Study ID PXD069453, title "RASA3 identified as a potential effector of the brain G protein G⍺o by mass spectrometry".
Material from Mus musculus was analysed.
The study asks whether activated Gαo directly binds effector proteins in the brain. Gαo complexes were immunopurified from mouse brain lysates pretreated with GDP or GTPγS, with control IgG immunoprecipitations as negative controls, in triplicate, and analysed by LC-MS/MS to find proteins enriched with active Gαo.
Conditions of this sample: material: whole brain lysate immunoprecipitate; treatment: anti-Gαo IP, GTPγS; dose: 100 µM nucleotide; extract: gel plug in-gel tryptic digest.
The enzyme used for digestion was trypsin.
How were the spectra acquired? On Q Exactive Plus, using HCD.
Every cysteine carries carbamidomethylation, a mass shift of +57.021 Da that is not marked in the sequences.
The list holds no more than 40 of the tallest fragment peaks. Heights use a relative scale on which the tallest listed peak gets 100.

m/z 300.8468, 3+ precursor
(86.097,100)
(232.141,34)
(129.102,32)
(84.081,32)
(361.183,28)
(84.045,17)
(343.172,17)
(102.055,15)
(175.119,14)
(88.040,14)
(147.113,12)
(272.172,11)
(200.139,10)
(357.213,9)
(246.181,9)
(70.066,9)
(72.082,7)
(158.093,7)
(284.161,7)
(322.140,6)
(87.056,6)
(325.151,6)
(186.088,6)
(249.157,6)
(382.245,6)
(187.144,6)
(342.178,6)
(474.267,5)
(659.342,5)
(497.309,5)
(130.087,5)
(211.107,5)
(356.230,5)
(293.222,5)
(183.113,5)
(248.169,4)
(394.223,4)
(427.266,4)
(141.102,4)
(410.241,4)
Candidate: LKGQLEGR, almost certain, 99%
Modifications: none
Formula: C38H69N13O12
Calculated monoisotopic mass: 899.5189 Da
Explained intensity: 60%
Bonds covered: 6 of 7
Precursor neutral mass: 899.519 Da
Order not fixed by the main ion series: G3-Q4
Fragment matches: 175.119 -> y1 | 232.141 -> y2 | 361.183 -> y3 | 474.267 -> y4 | 659.342 -> y6 | 394.223 -> y7^2 | 427.266 -> b4 | 158.093 -> y1-17 | 343.172 -> y3-18 | 141.102 -> b3-18^2 | 410.241 -> b4-17 | 186.088 -> int GQ | 84.045 -> imm E-18 | 84.081 -> imm K-17 | 86.097 -> imm L/I | 102.055 -> imm E